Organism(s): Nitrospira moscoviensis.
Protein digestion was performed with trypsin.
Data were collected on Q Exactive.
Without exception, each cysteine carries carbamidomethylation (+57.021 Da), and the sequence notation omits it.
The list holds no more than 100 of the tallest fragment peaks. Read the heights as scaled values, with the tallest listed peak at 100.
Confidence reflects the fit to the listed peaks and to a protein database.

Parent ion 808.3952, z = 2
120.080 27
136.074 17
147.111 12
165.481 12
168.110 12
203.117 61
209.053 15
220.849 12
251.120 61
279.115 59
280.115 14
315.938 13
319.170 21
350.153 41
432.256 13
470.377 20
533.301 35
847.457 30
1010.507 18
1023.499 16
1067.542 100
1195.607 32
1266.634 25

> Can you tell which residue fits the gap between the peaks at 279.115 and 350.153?
A residue mass of 71.037, that of alanine (A), matches the observed gap of 71.038.

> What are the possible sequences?
FMAAQGYNTVTLGSR (0.99)

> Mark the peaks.
y10+ = 1067.542 | a2+ = 251.120 | b2+ = 279.115 | b3+ = 350.153 | y5+ = 533.301 | y11+ = 1195.607 | y8+ = 847.457 | imm(F) = 120.080 | y12+ = 1266.634 | y3+ = 319.170 | imm(Y) = 136.074 | y4+ = 432.256

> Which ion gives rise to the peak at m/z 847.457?
m/z 847.457 is y8+: the last 8 residues (NTVTLGSR), charge 1+.

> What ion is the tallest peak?
That's y10+ at m/z 1067.542, in other words the last 10 residues (GYNTVTLGSR), charge 1+.

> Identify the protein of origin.
Ribosomal RNA small subunit methyltransferase E (NITMOv2_2478, A0A0K2GD58), residues 207 to 221.

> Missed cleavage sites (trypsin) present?
There are none.